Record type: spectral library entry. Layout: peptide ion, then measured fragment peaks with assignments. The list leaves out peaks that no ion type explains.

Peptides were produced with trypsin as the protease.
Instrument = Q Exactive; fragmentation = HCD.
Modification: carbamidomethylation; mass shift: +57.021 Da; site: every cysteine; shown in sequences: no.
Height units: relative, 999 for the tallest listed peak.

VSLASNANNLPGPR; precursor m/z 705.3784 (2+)
187.107 253 b2 | 282.181 612 b3-H2O | 300.191 230 b3 | 426.245 999 y4 | 539.327 187 y5 | 767.411 349 y7 | 838.445 328 y8 | 952.497 201 y9
1039.523 612 y10 | 1110.558 341 y11
How sure: confident, 99%

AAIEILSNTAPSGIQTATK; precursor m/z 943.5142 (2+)
185.128 53 internal AI | 243.134 188 internal IE | 248.160 67 y2 | 256.166 254 b3 | 258.145 52 internal SGI | 314.172 92 internal AIE | 356.217 133 internal IEI | 385.208 612 b4
420.245 123 y4 | 427.254 102 internal AIEI | 470.298 97 a5 | 498.292 374 b5 | 548.301 81 y5 | 611.377 146 b6 | 805.438 73 y8 | 884.479 117 y9-H2O
902.494 999 y9 | 913.505 75 b9 | 973.538 297 y10 | 1074.575 257 y11 | 1171.596 135 y12-NH3 | 1188.624 212 y12 | 1257.647 108 y13-H2O | 1258.620 129 y13-NH3
1275.657 467 y13 | 1371.726 112 y14-NH3 | 1388.739 340 y14
How sure: confident, 99%

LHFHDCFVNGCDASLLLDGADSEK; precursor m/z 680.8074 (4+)
199.181 133 internal LL-CO | 201.124 76 internal SL | 227.176 73 internal LL | 229.119 45 internal LD | 244.094 62 internal DGA | 251.151 135 b2 | 258.146 59 y2-H2O | 276.066 60 internal DC
276.157 50 y2 | 332.106 42 internal NGC | 333.087 54 internal GCD | 359.122 49 internal DGAD | 363.188 238 y3 | 398.221 60 b3 | 405.672 37 b6²⁺ | 409.855 37 b10³⁺
447.130 73 internal NGCD | 478.217 150 y4 | 479.210 122 b7²⁺ | 528.741 125 b8²⁺ | 535.281 45 b4 | 549.252 85 y5 | 585.763 132 b9²⁺ | 606.275 720 y6
614.276 153 b10²⁺ | 650.306 81 b5 | 694.286 79 b11²⁺ | 703.286 80 y7-H2O | 721.302 999 y7 | 743.294 112 b12-NH3²⁺ | 751.802 264 b12²⁺ | 752.304 267 b12²⁺ iso1
778.811 38 b13-NH3²⁺ | 787.322 188 b13²⁺ | 810.337 82 b6 | 816.374 81 y8-H2O | 821.832 404 b14-H2O²⁺ | 822.333 462 b14-H2O²⁺ iso1 | 830.839 191 b14²⁺ | 834.387 889 y8
878.375 102 b15-H2O²⁺ | 878.876 143 b15-H2O²⁺ iso1 | 887.376 67 b15²⁺ | 930.436 44 y9-NH3 | 947.473 400 y9 | 957.401 155 b7 | 1056.476 334 b8 | 1060.559 76 y10
1147.583 73 y11 | 1170.520 146 b9 | 1227.538 79 b10
How sure: confident, 99%

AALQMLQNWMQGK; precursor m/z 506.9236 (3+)
115.087 476 a2 | 129.103 293 y1-H2O | 130.087 104 y1-NH3 | 143.082 446 b2 | 147.113 143 y1 | 157.134 95 internal AL-CO | 159.092 948 immonium W | 185.129 74 internal AL
186.088 75 internal QG | 186.125 112 y2-H2O | 204.135 676 y2 | 217.137 197 internal ML-CO | 232.112 53 internal QM-CO | 242.151 816 internal LQ | 243.109 92 internal QN | 245.133 62 internal ML
256.166 310 b3 | 260.107 179 internal QM | 273.135 133 internal NW-CO | 301.130 166 internal NW | 313.188 165 internal ALQ | 314.184 287 y3-H2O | 315.167 503 y3-NH3 | 316.648 134 y5-NH3²⁺
332.194 417 y3 | 373.192 314 internal LQM | 384.226 329 b4 | 429.191 85 internal QNW | 432.172 98 internal NWM | 444.228 76 internal ALQM | 463.235 999 y4 | 487.274 64 a5
494.242 46 y8-NH3²⁺ | 498.240 122 b5-NH3 | 515.266 414 b5 | 628.355 128 b6 | 632.287 78 y5-NH3 | 649.314 383 y5 | 746.333 173 y6-NH3 | 756.412 56 b7
763.357 522 y6 | 874.387 240 y7-NH3 | 891.411 110 y7 | 1004.492 79 y8
How sure: confident, 99%

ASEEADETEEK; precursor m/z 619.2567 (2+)
102.055 727 immonium E | 129.102 441 y1-H2O | 131.081 716 a2 | 141.066 507 b2-H2O | 147.112 516 y1 | 159.076 612 b2 | 258.147 235 y2-H2O | 270.108 536 b3-H2O
346.125 274 internal SEE | 506.246 245 y4 | 635.288 547 y5 | 750.317 594 y6 | 821.349 999 y7 | 950.393 605 y8
How sure: confident, 99%